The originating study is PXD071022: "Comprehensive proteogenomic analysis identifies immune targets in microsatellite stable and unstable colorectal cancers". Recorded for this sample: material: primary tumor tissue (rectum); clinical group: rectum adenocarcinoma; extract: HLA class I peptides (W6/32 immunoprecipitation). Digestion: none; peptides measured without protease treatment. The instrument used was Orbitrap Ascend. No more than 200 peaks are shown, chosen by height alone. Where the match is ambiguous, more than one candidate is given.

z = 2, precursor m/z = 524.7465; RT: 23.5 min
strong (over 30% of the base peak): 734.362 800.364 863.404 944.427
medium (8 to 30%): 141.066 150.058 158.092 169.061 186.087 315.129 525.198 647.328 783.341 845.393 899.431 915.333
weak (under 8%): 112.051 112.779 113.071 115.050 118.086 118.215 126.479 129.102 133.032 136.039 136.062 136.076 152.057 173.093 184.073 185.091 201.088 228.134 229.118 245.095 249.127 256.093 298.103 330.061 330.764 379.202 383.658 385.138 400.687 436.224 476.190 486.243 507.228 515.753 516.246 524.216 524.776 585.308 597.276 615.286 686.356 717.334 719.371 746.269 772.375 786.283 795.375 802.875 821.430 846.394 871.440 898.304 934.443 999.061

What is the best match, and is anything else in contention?
NAESGRGQVM
Conf.: 99%

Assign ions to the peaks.
150.06 -> y1 | 158.09 -> a2 | 169.06 -> b2-17 | 173.09 -> int AE-28 | 186.09 -> b2 | 201.09 -> int AE | 228.13 -> int QV | 249.13 -> y2 | 298.10 -> b3-17 | 315.13 -> b3 | 385.14 -> b4-17 | 400.69 -> b8^2+ | 597.28 -> b6-18 | 615.29 -> b6 | 647.33 -> y6 | 717.33 -> y7-17 | 734.36 -> y7 | 772.38 -> a8 | 783.34 -> b8-17 | 800.36 -> b8 | 845.39 -> y8-18 | 846.39 -> y8-18 M+1 | 863.40 -> y8 | 871.44 -> a9 | 899.43 -> b9 | 934.44 -> y9

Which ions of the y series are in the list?
y1, y2, y6, y7, y8 and y9.

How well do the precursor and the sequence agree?
Calc. m/z 524.7456, error +1.6 ppm.